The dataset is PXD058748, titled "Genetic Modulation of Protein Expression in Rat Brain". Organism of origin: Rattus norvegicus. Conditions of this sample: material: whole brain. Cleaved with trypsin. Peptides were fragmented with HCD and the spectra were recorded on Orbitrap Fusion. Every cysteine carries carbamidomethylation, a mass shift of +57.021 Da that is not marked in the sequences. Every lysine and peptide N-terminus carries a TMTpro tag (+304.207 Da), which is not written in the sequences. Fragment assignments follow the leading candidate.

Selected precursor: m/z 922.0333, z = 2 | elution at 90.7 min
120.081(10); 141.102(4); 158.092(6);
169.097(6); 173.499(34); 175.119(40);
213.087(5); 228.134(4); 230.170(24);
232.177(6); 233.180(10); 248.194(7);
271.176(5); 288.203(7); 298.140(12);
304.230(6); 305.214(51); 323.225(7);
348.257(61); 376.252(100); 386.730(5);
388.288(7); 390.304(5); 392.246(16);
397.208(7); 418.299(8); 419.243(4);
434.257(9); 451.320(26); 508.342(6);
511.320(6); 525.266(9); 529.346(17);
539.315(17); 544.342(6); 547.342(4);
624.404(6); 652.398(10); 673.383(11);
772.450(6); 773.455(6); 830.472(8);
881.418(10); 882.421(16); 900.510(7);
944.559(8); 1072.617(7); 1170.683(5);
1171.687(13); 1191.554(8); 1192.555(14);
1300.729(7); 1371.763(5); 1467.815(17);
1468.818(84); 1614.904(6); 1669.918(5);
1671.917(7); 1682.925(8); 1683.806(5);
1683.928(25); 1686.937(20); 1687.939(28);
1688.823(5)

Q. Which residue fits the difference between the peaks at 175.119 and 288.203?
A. The gap amounts to 113.084; the matching residue is leucine or isoleucine (L/I) at residue mass 113.084.

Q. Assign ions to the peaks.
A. {"y(1)-NH3": 158.092, "y(1)": 175.119, "y(2)-NH3": 271.176, "y(2)": 288.203, "internal PAE": 298.140, "tag ion": 305.214, "a(1)": 348.257, "b(1)": 376.252, "internal PAEV": 397.208, "internal PAEVQ": 525.266, "y(4)": 529.346, "b(3)": 544.342, "b(4)": 673.383, "b(5)": 772.450, "y(7)": 830.472, "b(6)": 900.510, "y(10)": 1170.683, "y(13)": 1467.815}

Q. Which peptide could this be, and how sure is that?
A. {"APAEVQITAEQLLR": "99%"}

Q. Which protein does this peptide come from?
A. Crooked neck-like protein 1 (Crnkl1, P63155), residues 22 to 35.

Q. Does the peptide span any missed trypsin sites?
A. It has none.